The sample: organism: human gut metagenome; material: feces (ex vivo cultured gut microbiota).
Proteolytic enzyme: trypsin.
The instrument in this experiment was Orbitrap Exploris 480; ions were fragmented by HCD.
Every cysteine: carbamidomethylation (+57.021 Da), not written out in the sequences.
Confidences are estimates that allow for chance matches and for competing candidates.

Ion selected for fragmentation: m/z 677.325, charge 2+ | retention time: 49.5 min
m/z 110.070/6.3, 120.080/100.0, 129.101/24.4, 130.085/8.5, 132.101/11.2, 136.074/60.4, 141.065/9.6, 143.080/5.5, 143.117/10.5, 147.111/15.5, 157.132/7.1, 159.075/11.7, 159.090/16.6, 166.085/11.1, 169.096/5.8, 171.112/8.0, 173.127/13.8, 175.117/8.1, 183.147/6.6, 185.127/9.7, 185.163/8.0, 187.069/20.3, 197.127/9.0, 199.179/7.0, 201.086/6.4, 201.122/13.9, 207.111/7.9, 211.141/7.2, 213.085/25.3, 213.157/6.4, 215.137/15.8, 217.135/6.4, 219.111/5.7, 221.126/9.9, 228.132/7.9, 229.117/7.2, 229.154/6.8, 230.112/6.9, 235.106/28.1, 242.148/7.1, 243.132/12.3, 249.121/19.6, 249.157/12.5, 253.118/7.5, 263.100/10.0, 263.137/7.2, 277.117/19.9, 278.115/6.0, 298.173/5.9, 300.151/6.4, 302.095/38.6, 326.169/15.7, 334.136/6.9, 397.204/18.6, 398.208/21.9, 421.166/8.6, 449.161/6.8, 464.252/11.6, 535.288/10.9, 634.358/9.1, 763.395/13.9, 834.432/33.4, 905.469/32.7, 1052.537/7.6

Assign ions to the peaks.
147.111,y1
464.252,y4
535.288,y5
634.358,y6
763.395,y7
834.432,y8
905.469,y9
1052.537,y10
187.069,b2
302.095,b3
449.161,b4
129.101,y1-H2O
130.085,y1-NH3
229.154,y2-NH3
159.075,a2
421.166,a4
300.151,int AEV
334.136,int DFA
120.080,imm F

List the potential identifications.
ADDFAAEVASMVK
Chance of being right: 99%

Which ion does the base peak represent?
What appears at m/z 120.080 is imm F, namely the immonium ion of phenylalanine.